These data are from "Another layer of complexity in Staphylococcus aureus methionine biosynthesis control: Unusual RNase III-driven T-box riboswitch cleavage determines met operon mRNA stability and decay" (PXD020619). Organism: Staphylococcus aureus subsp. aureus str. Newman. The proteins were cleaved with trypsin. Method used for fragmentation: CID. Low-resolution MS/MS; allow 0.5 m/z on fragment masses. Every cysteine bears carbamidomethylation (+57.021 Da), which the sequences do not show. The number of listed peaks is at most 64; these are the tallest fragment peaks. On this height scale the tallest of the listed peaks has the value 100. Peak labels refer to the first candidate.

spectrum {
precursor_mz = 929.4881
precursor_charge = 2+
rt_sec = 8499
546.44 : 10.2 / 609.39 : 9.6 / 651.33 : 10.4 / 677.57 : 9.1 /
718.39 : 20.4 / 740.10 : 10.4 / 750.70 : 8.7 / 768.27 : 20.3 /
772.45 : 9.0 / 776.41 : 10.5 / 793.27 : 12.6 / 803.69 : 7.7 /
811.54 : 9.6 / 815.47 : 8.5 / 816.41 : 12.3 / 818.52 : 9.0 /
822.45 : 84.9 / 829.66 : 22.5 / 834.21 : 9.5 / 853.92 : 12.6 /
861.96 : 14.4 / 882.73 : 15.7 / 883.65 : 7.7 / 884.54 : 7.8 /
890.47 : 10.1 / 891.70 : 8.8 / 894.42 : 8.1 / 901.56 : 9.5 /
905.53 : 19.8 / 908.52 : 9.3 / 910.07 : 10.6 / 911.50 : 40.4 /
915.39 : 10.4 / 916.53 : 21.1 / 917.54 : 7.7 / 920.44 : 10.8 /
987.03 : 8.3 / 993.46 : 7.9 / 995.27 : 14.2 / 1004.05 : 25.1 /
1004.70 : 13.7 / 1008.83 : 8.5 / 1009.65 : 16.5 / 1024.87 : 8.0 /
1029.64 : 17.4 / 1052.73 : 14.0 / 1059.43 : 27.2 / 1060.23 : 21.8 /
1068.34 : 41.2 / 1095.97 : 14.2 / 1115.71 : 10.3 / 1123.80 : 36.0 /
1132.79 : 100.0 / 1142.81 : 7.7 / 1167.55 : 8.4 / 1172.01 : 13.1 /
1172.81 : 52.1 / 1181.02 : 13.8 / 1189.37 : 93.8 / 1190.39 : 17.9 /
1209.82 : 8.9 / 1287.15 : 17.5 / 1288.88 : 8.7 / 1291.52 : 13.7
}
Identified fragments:
609.39: y5
772.45: y6
811.54: b7-H2O or y7-H2O
822.45: y14 2+
829.66: b7 or y7
916.53: y8
917.54: y8 isotope
1029.64: y9 or b9
1142.81: y10
ID: TLPFEQILSGYAEVYK (90%)
Modifications: none | Molecular formula: C88H132N18O26 | Theoretical neutral mass: 1856.9560 Da | Intensity explained: 16% | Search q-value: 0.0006 | Species: Staphylococcus aureus | Measured neutral mass: 1856.962 Da